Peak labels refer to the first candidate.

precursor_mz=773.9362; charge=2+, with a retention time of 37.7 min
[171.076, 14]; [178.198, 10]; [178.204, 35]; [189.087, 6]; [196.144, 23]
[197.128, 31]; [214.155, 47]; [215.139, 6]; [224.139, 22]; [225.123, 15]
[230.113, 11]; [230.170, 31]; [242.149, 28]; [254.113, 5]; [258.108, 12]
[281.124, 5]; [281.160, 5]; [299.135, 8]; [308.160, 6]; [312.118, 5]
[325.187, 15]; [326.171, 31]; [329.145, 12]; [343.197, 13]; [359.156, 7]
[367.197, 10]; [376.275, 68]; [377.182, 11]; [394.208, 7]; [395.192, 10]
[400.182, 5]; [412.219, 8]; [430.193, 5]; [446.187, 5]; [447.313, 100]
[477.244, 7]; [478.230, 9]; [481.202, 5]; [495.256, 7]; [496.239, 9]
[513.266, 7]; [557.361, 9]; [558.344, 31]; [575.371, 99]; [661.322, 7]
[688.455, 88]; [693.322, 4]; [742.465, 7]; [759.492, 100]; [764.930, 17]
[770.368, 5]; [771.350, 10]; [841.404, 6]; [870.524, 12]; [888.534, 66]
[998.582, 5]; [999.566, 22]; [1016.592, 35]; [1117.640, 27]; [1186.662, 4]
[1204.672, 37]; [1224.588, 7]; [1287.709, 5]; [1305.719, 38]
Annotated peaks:
376.275 → y_1 +K[TMT6plex]
447.313 → y_2 +A
575.371 → y_3 +Q
688.455 → y_4 +L
759.492 → y_5 +A
888.534 → y_6 +E
1016.592 → y_7 +Q
1117.640 → y_8 +T
1204.672 → y_9 +S
1305.719 → y_10 +T
242.149 → b_2 +QL
343.197 → b_3 +T
557.361 → y_3-H2O
558.344 → y_3-NH3
742.465 → y_5-NH3
870.524 → y_6-H2O
998.582 → y_7-H2O
999.566 → y_7-NH3
1186.662 → y_9-H2O
1287.709 → y_10-H2O
224.139 → b_2-H2O
225.123 → b_2-NH3
325.187 → b_3-H2O
326.171 → b_3-NH3
412.219 → b_4-H2O
513.266 → b_5-H2O
770.368 → b_7-H2O
771.350 → b_7-NH3
841.404 → b_8-H2O
214.155 → a_2
764.930 → precursor-H2O++
171.076 → int(TS-H2O)
189.087 → int(TS)
197.128 → int(LT-H2O)
215.139 → int(LT)
230.113 → int(TQ)
258.108 → int(QE)
329.145 → int(QEA)
359.156 → int(TQE)
430.193 → int(TQEA)
446.187 → int(STQE)
230.170 → cleaved tag
Proposed sequence: QLTSTQEALQAK[TMT6plex] (firm, 99%)
Modifications: a TMT 6/10/11-plex tag on K12
Calculated monoisotopic mass: 1545.8565 Da
Precursor mass error: +0.9 ppm
Backbone bonds with an ion: 10 of 11
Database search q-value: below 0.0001
Protein match: Golgin subfamily A member 3 (Golga3, P55937)
Organism: Mus musculus
Residues whose order the peaks leave open: Q1-L2

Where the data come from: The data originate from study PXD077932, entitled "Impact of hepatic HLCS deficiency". Material from Mus musculus was analysed. The digestion used trypsin. Which instrument and fragmentation? Orbitrap Fusion Lumos and HCD.